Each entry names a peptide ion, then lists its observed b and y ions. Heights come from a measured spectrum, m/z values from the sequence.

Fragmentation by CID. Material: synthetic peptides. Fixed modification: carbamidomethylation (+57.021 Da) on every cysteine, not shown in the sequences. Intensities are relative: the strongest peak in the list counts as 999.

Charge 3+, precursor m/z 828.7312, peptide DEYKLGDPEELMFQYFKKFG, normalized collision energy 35
245.077	20	b2
351.203	70	y3
408.140	50	b3
479.298	50	y4
524.235	20	b9++
532.782	30	y8++
536.235	50	b4
588.756	40	b10++
598.302	40	y9++
626.366	80	y5
645.298	40	b11++
649.319	170	b5
654.844	30	y10++
706.341	60	b6
710.819	40	b12++
719.365	60	y11++
784.353	150	b13++
789.429	100	y6
832.413	709	y13++
848.382	20	b14++
889.927	50	y14++
917.488	60	y7
918.420	829	b8
929.914	40	b15++
974.979	999	y16++
1003.448	50	b16++
1039.027	300	y17++
1047.463	50	b9
1064.556	130	y8
1067.495	30	b17++
1120.558	120	y18++
1131.543	200	b18++
1176.505	100	b10
1185.080	20	y19++
1195.597	70	y9
1289.590	70	b11
1308.681	30	y10
1420.630	40	b12
1437.724	10	y11
1567.698	10	b13
1663.819	10	y13

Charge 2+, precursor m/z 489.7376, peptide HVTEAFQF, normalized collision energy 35
166.086	569	y1
234.116	10	b4++
237.135	90	b2
269.635	60	b5++
294.145	180	y2
338.182	10	b3
343.169	440	b6++
407.198	999	b7++
441.213	70	y3
467.225	789	b4
512.250	30	y4
538.262	260	b5
641.293	10	y5
685.330	400	b6
742.341	70	y6
813.389	919	b7

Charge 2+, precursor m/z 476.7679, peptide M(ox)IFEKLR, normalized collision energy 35
175.119	65	y1
261.127	109	b2
288.203	109	y2
346.708	239	y5++
403.250	43	y6++
408.195	239	b3
416.298	261	y3
537.238	65	b4
545.341	282	y4
692.409	999	y5
778.417	43	b6
805.493	43	y6

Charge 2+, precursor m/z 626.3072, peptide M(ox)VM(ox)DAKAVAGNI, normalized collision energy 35
246.145	70	y2
247.111	50	b2
303.166	110	y3
354.656	20	b6++
374.203	300	y4
394.146	80	b3
429.738	10	y9++
439.709	70	b8++
473.272	80	y5
475.228	80	b9++
503.255	90	y10++
503.738	90	b10++
509.173	90	b4
544.309	90	y6
552.790	999	y11++
560.760	769	b11++
580.211	340	b5
672.404	180	y7
708.305	40	b6
743.441	70	y8
779.343	120	b7
858.468	150	y9
878.411	889	b8
949.448	420	b9
1005.503	230	y10
1006.470	290	b10
1104.572	60	y11
1120.513	40	b11

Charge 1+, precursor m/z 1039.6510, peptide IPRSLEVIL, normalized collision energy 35
367.245	40	b3
454.277	30	b4
567.361	80	b5
696.404	470	b6
795.472	220	b7
829.514	579	y7
908.556	569	b8
926.567	999	y8

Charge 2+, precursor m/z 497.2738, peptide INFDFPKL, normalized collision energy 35
228.134	190	b2
260.197	40	y2
357.250	130	y3
375.203	100	b3
383.710	20	y6++
431.727	999	b7++
440.732	60	y7++
490.230	40	b4
504.318	60	y4
619.345	120	y5
637.298	50	b5
734.351	30	b6
766.413	440	y6
862.446	100	b7
880.456	80	y7

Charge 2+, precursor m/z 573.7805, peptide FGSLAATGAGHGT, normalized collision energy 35
177.087	11	y2
205.097	55	b2
292.129	165	b3
300.640	11	y7++
314.146	44	y3
336.159	44	y8++
371.167	154	y4
405.213	99	b4
428.220	22	y10++
442.204	165	y5
471.736	99	y11++
476.250	351	b5
485.741	176	b11++
499.226	670	y6
500.246	209	y12++
514.251	307	b12++
547.287	274	b6
600.274	637	y7
648.335	165	b7
671.311	999	y8
705.357	66	b8
742.348	845	y9
776.394	88	b9
833.415	33	b10
855.432	165	y10
942.464	121	y11
970.474	33	b11
999.485	33	y12

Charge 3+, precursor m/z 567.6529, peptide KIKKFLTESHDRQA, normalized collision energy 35
218.114	75	y2
242.186	38	b2
249.692	75	b4++
313.654	151	y5++
357.170	226	y6++
370.281	189	b3
374.215	264	y3
379.768	38	b6++
421.691	94	y7++
489.242	490	y4
494.813	320	b8++
498.376	207	b4
528.757	113	y9++
538.329	999	b9++
602.291	207	y10++
606.859	151	b10++
626.300	452	y5
645.445	151	b5
664.372	415	b11++
666.339	565	y11++
713.333	358	y6
730.386	980	y12++
742.423	38	b12++
758.529	57	b6
786.928	358	y13++
806.452	245	b13++
842.375	226	y7
943.423	151	y8
988.619	19	b8
1075.651	19	b9
1203.575	19	y10

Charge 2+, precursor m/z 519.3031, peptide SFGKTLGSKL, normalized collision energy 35
235.108	384	b2
259.171	11	y5++
260.197	121	y2
261.140	22	b5++
292.129	66	b3
347.229	77	y3
373.742	55	y7++
389.708	22	b8++
402.253	483	y8++
404.250	230	y4
420.224	88	b4
453.756	395	b9++
475.787	274	y9++
618.382	417	y6
634.356	241	b6
691.377	143	b7
746.477	88	y7
778.409	329	b8
803.499	999	y8
906.504	143	b9

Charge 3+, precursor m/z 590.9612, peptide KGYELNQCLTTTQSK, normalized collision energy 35
234.145	60	y2
282.653	10	y5++
333.177	70	y6++
349.187	20	b3
353.182	30	b6++
362.203	70	y3
389.719	60	y7++
417.211	230	b7++
463.251	250	y4
469.734	100	y8++
478.230	80	b4
497.227	340	b8++
533.763	130	y9++
553.769	789	b9++
564.299	400	y5
591.314	20	b5
604.292	240	b10++
647.327	50	y11++
654.816	90	b11++
665.346	999	y6
705.357	150	b6
769.369	120	b13++
778.430	350	y7
793.380	40	y13++
812.885	160	b14++
821.891	50	y14++
833.415	110	b7
938.461	100	y8
993.446	80	b8
1106.530	60	b9

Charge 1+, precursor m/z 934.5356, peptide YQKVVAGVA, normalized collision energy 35
292.129	30	b2
420.224	30	b3
519.293	100	b4
618.361	140	b5
643.414	40	y7
689.398	180	b6
746.420	110	b7
845.488	999	b8